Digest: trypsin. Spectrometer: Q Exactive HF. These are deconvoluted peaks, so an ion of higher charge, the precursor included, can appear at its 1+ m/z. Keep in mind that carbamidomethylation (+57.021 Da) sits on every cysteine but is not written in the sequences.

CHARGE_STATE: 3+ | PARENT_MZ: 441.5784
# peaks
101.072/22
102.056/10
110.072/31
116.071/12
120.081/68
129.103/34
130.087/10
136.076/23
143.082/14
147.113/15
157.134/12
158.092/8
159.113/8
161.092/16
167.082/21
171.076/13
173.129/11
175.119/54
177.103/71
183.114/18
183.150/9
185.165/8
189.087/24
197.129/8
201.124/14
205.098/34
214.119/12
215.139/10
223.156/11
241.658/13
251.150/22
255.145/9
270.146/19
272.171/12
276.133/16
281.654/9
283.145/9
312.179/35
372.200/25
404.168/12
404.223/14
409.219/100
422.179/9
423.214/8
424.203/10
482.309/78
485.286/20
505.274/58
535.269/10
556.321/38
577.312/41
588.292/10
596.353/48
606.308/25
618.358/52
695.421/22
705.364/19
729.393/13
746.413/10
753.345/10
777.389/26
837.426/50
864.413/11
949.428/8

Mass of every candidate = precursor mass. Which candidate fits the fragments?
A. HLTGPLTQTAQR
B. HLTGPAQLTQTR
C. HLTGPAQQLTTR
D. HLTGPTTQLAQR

B, sequence HLTGPAQLTQTR. Count the b and y ions that match: 3 for A, 9 for B, 7 for C and 3 for D.

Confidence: 99%
Fragment matches:
175.12  y1
404.22  y3
505.27  y4
618.36  y5
746.41  y6
251.15  b2
409.22  b4
577.31  b6
705.36  b7
158.09  y1-NH3
729.39  y6-NH3
223.16  a2
101.07  Imm-Q
110.07  Imm-H